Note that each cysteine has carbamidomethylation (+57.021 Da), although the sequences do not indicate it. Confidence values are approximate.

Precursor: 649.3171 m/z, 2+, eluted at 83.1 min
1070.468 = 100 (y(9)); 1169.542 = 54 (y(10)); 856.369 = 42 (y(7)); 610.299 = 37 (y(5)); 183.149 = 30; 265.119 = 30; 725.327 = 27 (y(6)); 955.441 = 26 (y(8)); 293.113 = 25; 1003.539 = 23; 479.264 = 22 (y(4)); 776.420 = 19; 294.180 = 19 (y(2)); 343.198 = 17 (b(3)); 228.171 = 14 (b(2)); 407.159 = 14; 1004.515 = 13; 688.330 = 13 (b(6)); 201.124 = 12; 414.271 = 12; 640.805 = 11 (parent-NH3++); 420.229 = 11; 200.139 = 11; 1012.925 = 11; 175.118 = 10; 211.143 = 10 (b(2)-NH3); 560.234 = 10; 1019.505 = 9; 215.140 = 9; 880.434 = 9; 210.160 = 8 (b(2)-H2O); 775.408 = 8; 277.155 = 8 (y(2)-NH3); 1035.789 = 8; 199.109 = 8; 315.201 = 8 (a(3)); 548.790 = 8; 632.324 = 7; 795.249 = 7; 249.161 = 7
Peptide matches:
1. KVDVMDMGQFK [firm, 99%]
PTMs: none
Formula: C56H92N14O17S2
Monoisotopic mass: 1296.6206 Da
Explained intensity: 57%
Bonds covered: 8 of 10
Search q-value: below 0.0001
Protein's organism: Aquifex aeolicus
Measured neutral mass: 1296.620 Da

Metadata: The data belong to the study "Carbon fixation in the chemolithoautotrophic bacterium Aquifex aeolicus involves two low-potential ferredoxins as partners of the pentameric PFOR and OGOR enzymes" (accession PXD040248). Source organism: Aquifex aeolicus. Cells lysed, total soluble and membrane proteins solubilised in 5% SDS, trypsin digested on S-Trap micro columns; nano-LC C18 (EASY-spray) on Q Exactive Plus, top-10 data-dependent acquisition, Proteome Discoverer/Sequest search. Recorded for this sample: strain: VF5; material: cells; medium: SME mineral medium with H2/CO2 and thiosulfate; time: late exponential phase; extract: soluble fraction. Proteins were cut into peptides with trypsin. Spectra were acquired by HCD fragmentation.